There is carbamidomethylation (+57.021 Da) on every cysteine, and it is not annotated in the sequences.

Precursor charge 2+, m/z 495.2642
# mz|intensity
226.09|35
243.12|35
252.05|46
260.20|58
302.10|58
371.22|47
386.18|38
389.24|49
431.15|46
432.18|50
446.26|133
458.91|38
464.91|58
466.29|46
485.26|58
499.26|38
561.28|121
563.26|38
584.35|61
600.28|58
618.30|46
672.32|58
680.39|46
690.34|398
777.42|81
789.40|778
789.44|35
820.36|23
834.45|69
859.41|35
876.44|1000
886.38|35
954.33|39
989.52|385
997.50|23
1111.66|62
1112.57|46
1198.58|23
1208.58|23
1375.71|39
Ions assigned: y(2) 260.20, int. EDG 302.10, y(3)-H2O 371.22, y(3) 389.24, y(4) 446.26, y(5) 561.28, y(6)-H2O 672.32, y(6) 690.34, y(7) 789.40, y(8)-NH3 859.41, y(8) 876.44, p 989.52
Best hit: ISVEDGEIK
Conf.: very strong
Elemental formula: C42H72N10O17
Monoisotopic mass: 988.5077 Da
Precursor neutral mass: 988.514 Da
Order not fixed by the main ion series: I8-K9

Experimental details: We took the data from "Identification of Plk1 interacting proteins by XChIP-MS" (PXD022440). The specimen is from Xenopus laevis. Experimental condition: material: chromatin immunoprecipitate from sperm nuclei replicated in egg extract; extract: formaldehyde cross-linked chromatin immunoprecipitation, in-gel tryptic digest. Proteins were cut into peptides with trypsin. These spectra were measured on TripleTOF 4600.